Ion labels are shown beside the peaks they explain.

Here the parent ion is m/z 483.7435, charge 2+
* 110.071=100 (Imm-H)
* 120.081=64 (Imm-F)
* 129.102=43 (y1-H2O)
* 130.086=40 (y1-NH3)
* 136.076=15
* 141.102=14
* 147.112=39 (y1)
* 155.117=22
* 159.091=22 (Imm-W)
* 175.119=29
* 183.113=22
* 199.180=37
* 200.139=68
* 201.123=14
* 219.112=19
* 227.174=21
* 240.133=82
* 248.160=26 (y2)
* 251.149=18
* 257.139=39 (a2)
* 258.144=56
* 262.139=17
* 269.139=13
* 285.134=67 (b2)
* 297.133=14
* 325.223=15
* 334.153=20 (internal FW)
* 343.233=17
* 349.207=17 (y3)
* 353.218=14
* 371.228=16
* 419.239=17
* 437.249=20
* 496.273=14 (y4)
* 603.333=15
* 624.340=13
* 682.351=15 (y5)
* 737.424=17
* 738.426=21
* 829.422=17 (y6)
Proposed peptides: {"HFWFTTK": 0.99}
Elemental formula: C49H63N11O10; Calculated mass: 965.4759 Da; Precursor mass error: -3.6 ppm; Bonds covered: 6 of 6; Protein: Muscarinic acetylcholine receptor M3 (CHRM3, P20309); Location: 312-318; Organism: Homo sapiens; Precursor neutral mass: 965.472 Da; Order not shown by the fragments: none

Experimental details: Sampled organism(s): Homo sapiens. The experiment used HCD for fragmentation.